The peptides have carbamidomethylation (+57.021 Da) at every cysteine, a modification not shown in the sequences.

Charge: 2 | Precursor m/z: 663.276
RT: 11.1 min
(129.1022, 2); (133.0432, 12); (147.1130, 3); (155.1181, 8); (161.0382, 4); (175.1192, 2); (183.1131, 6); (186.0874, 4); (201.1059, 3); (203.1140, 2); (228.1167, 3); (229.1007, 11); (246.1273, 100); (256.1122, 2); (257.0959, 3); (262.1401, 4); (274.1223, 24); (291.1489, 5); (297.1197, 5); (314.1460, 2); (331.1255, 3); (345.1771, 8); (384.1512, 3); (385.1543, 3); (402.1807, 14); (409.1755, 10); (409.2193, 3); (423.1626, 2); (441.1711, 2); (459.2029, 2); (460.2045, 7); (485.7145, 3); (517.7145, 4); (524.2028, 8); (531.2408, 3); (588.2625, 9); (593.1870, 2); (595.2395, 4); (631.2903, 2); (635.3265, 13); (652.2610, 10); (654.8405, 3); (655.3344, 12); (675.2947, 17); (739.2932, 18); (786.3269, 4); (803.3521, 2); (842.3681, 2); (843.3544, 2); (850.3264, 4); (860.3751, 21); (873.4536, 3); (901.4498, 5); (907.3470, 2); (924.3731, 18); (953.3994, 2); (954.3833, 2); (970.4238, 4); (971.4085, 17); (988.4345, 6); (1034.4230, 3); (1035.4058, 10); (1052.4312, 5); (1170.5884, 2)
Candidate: CLQGQSGADM[+15.9949]DK
Confidence: very strong
PTMs: oxidation on M10
Explained intensity: 71%
Bond coverage: 10 of 11
Measured neutral mass: 1324.537 Da
Order not shown by the fragments: C1-L2
Peak assignments: a2 (246.13), b2 (274.12), y9-CH4SO (860.38), y9 (924.37), y7 (739.29), y7-CH4SO (675.29), b3 (402.18), a1 (133.04), y3 (409.18), y6 (652.26), y10-NH3 (1035.41), y6-CH4SO (588.26), y4 (524.20), y3-CH4SO (345.18), y4-CH4SO (460.20), y10-CH4SO (988.43), y10 (1052.43), y2 (262.14), y10-H2O²⁺ (517.71), internal QG (186.09), y5 (595.24), y8-NH3 (850.33), y5-CH4SO (531.24), y1 (147.11), y10-H2O (1034.42), b3-NH3 (385.15), internal SGAD (331.13), y1-H2O (129.10), b4 (459.20), internal QGQ (314.15), y9-NH3 (907.35), y8-CH4SO (803.35), b2-H2O (256.11)

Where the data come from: The sample was taken from Homo sapiens. The sample: clinical group: histologically normal; time: adult; material: CD4+ T cells; extract: basic reversed-phase peptide fractionation; method: basic reversed-phase fractionation, LTQ Orbitrap Elite; fraction: 06. Which fragmentation method? HCD.